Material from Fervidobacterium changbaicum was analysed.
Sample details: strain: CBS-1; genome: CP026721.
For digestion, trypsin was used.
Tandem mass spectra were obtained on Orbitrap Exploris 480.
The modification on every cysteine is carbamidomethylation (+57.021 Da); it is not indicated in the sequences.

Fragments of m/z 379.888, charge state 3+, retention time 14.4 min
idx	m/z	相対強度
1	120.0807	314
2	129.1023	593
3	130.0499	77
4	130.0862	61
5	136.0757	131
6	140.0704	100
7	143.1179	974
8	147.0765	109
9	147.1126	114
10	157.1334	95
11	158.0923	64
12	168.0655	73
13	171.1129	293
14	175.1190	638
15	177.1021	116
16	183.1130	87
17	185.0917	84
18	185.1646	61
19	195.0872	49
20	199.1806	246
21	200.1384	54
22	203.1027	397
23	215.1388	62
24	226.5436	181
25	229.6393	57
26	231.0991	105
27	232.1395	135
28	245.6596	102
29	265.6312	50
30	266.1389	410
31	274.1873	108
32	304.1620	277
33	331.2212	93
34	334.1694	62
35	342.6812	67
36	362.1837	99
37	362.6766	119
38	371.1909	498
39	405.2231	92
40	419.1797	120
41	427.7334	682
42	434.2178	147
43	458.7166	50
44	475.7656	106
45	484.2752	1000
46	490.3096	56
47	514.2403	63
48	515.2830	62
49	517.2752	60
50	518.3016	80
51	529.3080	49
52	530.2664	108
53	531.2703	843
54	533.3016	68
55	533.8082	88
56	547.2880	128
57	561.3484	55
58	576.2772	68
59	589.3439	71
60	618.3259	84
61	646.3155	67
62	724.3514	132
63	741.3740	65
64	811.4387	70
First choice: AVIIGHSERR (99%)
Calculated monoisotopic mass: 1136.6414 Da | Cleavages seen: 7 of 9 | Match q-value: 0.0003 | Source protein: Triosephosphate isomerase (tpiA, A0ABX5QTV0) | Location: 79-88 | Precursor neutral mass: 1136.642 Da | Peptide ends: one end was not made by the enzyme | Order taken from the database: H6-E8
Annotated peaks:
| m/z | ion |
|---|---|
| 143.1179 | a2 |
| 158.0923 | y1-NH3 |
| 171.1129 | b2 |
| 175.1190 | y1 |
| 195.0872 | internal GH |
| 331.2212 | y2 |
| 334.1694 | y5-NH3++ |
| 342.6812 | y5++ |
| 362.1837 | y6-H2O++ |
| 362.6766 | y6-NH3++ |
| 371.1909 | y6++ |
| 427.7334 | y7++ |
| 475.7656 | y8-NH3++ |
| 484.2752 | y8++ |
| 530.2664 | y4-NH3 |
| 533.8082 | y9++ |
| 724.3514 | y6-NH3 |
| 741.3740 | y6 |